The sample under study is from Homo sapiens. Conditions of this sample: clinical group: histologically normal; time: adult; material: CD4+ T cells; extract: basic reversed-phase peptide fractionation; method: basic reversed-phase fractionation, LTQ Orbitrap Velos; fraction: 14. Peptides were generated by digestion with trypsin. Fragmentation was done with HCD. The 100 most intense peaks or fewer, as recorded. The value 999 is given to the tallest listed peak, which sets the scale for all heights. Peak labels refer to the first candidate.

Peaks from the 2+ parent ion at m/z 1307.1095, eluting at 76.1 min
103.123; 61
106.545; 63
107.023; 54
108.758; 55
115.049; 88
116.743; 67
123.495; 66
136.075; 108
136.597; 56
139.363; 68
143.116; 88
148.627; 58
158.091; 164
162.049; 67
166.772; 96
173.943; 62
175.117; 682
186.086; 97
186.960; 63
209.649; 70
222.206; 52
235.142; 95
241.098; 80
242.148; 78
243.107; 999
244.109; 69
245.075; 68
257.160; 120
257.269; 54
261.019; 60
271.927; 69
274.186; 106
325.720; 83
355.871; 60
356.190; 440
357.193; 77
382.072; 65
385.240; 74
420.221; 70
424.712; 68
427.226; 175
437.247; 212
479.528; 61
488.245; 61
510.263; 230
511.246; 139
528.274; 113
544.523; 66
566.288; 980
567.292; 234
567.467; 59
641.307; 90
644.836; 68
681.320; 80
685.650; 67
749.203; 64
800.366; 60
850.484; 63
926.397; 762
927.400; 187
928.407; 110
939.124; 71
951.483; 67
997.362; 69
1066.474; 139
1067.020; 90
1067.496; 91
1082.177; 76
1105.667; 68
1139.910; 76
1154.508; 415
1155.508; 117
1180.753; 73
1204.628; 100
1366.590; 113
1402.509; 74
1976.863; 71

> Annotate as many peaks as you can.
175.117: y1 +R
274.186: y2 +V
437.247: y3 +Y
566.288: y4 +E
681.320: y5 +D
926.397: y7 +NM
1154.508: y9 +ID
1366.590: y11 +PD
115.049: b1 +[Carbamyl]-A
186.086: b2 +A
243.107: b3 +G
356.190: b4 +L
427.226: b5 +A
528.274: b6 +T
257.160: y2-17
420.221: y3-17
510.263: b6-18
641.307: b7-18
158.091: a2
242.148: internal AGL
245.075: internal DE
136.075: imm. Y
244.109: b3 isotope
357.193: b4 isotope
567.292: y4 isotope
927.400: y7 isotope
928.407: y7 2nd isotope
1155.508: y9 isotope

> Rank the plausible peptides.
{"[Carbamyl]-AAGLATMISTMRPDIDNMDEYVR": 0.99}

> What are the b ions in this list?
b1, b2, b3, b4, b5 and b6.